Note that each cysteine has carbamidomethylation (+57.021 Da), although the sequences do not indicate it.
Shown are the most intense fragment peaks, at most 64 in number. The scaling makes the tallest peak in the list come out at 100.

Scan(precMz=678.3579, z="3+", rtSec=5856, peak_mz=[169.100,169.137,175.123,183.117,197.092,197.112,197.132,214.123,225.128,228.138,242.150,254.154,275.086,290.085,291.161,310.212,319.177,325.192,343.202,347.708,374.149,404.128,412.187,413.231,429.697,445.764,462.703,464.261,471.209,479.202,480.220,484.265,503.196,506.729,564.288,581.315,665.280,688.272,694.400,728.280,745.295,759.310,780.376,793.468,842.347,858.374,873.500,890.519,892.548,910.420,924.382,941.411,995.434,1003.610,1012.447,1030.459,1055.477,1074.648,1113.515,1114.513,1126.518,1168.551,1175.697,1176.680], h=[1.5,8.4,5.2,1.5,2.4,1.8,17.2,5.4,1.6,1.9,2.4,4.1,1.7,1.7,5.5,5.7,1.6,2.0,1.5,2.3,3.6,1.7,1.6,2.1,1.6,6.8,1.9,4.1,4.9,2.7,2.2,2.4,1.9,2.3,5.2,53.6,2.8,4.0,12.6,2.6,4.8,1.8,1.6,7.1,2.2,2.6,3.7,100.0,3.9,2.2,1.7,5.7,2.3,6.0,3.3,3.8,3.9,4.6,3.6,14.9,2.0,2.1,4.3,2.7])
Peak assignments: 197.092 (b2-NH3), 214.123 (b2), 291.161 (y5 2+), 310.212 (int(LPV)), 347.708 (y6 2+), 374.149 (b3), 413.231 (y3), 445.764 (y8 2+), 484.265 (y4), 503.196 (b4), 564.288 (y5-NH3), 581.315 (y5), 688.272 (b6), 694.400 (y6), 728.280 (b7-NH3), 745.295 (b7), 793.468 (y7), 858.374 (b8), 873.500 (y8-NH3), 890.519 (y8), 941.411 (b9-H2O), 1003.610 (y9), 1012.447 (b10-H2O), 1030.459 (b10), 1074.648 (y10), 1126.518 (b11-NH3), 1175.697 (y11)
Interpretation: VNCEGQGLTALPVIPAHTR (secure)
Elemental formula: C87H145N27O27S
Matched intensity: 68%
Source protein: Platelet glycoprotein IX (Gp9, O88186)
Residues whose order the peaks leave open: V1-N2, G5-Q6, H17-R19

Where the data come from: In terms of species, the sample is from Mus musculus. Sample details: material: inferior vena cava tissue; time: postoperative day 7. The protease used was trypsin. Spectrometer: Q Exactive HF.